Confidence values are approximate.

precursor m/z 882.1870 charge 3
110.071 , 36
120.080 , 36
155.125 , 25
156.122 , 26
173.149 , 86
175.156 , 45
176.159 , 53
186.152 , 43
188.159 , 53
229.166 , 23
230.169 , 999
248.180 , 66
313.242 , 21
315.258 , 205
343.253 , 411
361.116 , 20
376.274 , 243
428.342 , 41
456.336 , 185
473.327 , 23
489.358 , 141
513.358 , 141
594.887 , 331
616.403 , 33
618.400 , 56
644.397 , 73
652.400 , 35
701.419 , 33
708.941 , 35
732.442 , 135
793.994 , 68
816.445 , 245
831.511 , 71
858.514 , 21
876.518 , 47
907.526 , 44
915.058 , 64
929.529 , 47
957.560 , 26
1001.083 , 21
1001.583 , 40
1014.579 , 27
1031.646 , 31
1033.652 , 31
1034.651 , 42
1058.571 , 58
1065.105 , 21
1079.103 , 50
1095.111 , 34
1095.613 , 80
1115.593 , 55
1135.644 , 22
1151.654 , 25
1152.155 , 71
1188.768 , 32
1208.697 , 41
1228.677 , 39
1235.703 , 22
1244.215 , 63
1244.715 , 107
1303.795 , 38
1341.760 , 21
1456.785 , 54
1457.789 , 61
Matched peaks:
ion	m/z
intact tag	230.169
a1	315.258
b1	343.253
int(GMGD)	361.116
y1	376.274
a2	428.342
b2	456.336
y2	489.358
b3	513.358
y6++	594.887
a4	616.403
y3	618.400
b4	644.397
y7++	652.400
b5	701.419
y8++	708.941
y4	732.442
y10++	793.994
b6	816.445
y5	831.511
y11++	858.514
parent-NH3+++	876.518
b13++	907.526
y12++	915.058
b7	929.529
y14++	1001.083
y14++ M+1	1001.583
b8	1058.571
y16++	1095.111
y16++ M+1	1095.613
b9	1115.593
y17++	1151.654
y6	1188.768
b10	1228.677
y7	1303.795
b11	1341.760
b12	1456.785
b12 M+1	1457.789
Peptide matches:
#1 (+229.16)-LLGMGDIEGLIDK(+229.16)VNELK(+229.16) [0.99]
Cleavages seen: 17 of 17 | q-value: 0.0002 | Order not shown by the fragments: none

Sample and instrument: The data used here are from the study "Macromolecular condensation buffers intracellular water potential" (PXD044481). The sample originates from Mus musculus. Sample details: material: primary lung fibroblasts; tmt channels: control, hypoosmotic, hyperosmotic, low temperature, high temperature (duplicates) mixed in one run. The proteins underwent trypsin digestion. Run on Q Exactive, fragmented with HCD.